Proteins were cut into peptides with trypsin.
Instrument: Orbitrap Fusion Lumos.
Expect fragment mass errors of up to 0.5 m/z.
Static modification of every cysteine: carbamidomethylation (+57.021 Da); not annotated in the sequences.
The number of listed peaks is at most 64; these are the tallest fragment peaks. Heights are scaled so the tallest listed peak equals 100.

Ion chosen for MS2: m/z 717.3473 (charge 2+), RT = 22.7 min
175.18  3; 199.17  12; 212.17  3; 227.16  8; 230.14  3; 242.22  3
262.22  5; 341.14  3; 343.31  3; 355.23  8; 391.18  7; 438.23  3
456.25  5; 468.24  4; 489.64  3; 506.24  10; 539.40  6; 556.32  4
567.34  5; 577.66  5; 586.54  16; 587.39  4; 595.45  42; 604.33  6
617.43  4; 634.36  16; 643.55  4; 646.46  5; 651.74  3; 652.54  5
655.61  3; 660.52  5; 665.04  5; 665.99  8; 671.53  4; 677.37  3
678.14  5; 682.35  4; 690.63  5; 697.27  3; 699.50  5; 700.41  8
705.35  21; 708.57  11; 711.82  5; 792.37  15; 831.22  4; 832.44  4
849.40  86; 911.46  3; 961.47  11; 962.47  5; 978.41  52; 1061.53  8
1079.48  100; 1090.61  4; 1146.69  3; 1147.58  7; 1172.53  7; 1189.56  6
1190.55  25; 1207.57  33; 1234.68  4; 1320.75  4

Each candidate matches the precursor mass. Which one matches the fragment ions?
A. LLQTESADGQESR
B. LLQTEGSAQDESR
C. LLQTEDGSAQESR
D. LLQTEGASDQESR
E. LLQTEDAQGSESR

B.

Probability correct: 99%
Labelled peaks: 175.18 is y1 | 262.22 is y2 | 391.18 is y3 | 506.24 is y4 | 634.36 is y5 | 705.35 is y6 | 792.37 is y7 | 849.40 is y8 | 978.41 is y9 | 1079.48 is y10 | 1207.57 is y11 | 604.33 is y11(2+) | 1320.75 is y12 | 227.16 is b2 | 355.23 is b3 | 456.25 is b4 | 1172.53 is b11 | 832.44 is y8-NH3 | 961.47 is y9-NH3 | 1061.53 is y10-H2O | 1189.56 is y11-H2O | 1190.55 is y11-NH3 | 595.45 is y11-H2O(2+) | 438.23 is b4-H2O | 567.34 is b5-H2O | 911.46 is b9-NH3 | 199.17 is a2 | 708.57 is prec-H2O(2+) | 962.47 is y9-NH3 isotope